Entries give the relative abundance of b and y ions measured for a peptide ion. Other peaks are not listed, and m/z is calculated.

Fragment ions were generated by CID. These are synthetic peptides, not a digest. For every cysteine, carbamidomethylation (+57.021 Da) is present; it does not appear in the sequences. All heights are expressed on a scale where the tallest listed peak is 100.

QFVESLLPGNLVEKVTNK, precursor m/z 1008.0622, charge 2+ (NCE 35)
362.203	3	y3
375.203	1	b3
461.272	3	y4
504.245	2	b4
551.317	1	y10++
589.367	7	y5
591.277	1	b5
656.385	2	y12++
704.361	4	b6
712.927	1	y13++
718.409	6	y6
756.443	6	y14++
777.930	2	b14++
817.445	12	b7
817.478	12	y7
820.965	5	y15++
870.499	3	y16++
914.498	1	b8
930.562	3	y8
935.009	6	b17++
944.033	2	y17++
971.520	2	b9
1044.605	2	y9
1085.563	1	b10
1101.626	3	y10
1198.647	100	b11
1198.679	100	y11
1297.715	2	b12
1311.763	17	y12
1424.847	3	y13
1426.758	3	b13
1511.879	3	y14
1554.853	1	b14
1640.922	3	y15
1653.921	1	b15
1739.990	1	y16
1754.969	1	b16
1869.012	1	b17
1887.059	1	y17

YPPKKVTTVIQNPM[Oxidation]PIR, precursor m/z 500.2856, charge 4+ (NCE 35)
175.119	2	y1
193.132	1	y3++
205.460	1	b5+++
238.483	1	b6+++
261.123	1	b2
272.166	1	b7+++
288.203	1	y2
315.176	63	y5++
338.871	1	b9+++
357.221	1	b6++
358.176	1	b3
372.197	2	y6++
376.566	1	b10+++
385.256	20	y3
407.745	1	b7++
419.252	3	b11+++
436.226	5	y7++
457.266	8	b12+++
489.617	7	b13+++
492.768	1	y8++
504.957	1	y13+++
532.291	2	y4
542.303	1	y9++
547.655	1	y14+++
564.345	2	b10++
608.674	2	b16+++
612.357	1	y16+++
614.366	2	b5
628.374	7	b11++
629.344	7	y5
643.350	1	y11++
685.396	100	b12++
692.884	2	y12++
713.434	1	b6
733.922	1	b13++
743.387	1	y6
807.440	1	b14++
814.482	1	b7
869.506	1	y15++
871.445	1	y7
912.508	1	b16++
915.530	1	b8
1014.598	1	b9
1127.682	1	b10

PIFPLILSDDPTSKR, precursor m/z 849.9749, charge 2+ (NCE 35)
303.214	1	y2
358.213	10	b3
390.246	1	y3
409.704	1	y7++
453.220	1	y8++
455.265	3	b4
491.294	2	y4
509.762	1	y9++
566.304	5	y10++
568.349	11	b5
588.346	66	y5
622.846	3	y11++
671.372	83	y12++
681.433	24	b6
703.373	25	y6
744.906	100	y13++
762.919	2	b14++
794.517	19	b7
801.448	6	y14++
818.400	22	y7
881.549	3	b8
905.432	37	y8
996.576	11	b9
1018.516	52	y9
1111.603	29	b10
1131.600	17	y10
1208.656	1	b11
1244.684	5	y11
1309.704	1	b12
1341.737	51	y12
1396.736	1	b13
1488.806	5	y13
1524.831	4	b14
1601.890	1	y14

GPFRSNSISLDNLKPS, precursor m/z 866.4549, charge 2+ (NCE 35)
302.150	1	b3
331.198	8	y3
430.225	5	b8++
437.237	1	y8++
444.282	2	y4
458.251	7	b4
473.741	1	b9++
530.283	1	b10++
537.295	1	y10++
545.283	5	b5
558.325	17	y5
587.796	7	b11++
594.317	1	y11++
637.833	2	y12++
644.818	18	b12++
659.326	11	b6
673.352	6	y6
701.360	59	b13++
715.884	3	y13++
746.358	12	b7
765.407	100	b14++
786.436	4	y7
789.418	3	y14++
813.934	25	b15++
837.944	17	y15++
859.442	22	b8
873.468	3	y8
946.474	19	b9
986.552	2	y9
1059.558	36	b10
1073.584	3	y10
1174.585	67	b11
1187.627	2	y11
1274.659	2	y12
1288.628	27	b12
1401.712	99	b13
1430.760	1	y13
1529.807	31	b14
1577.828	1	y14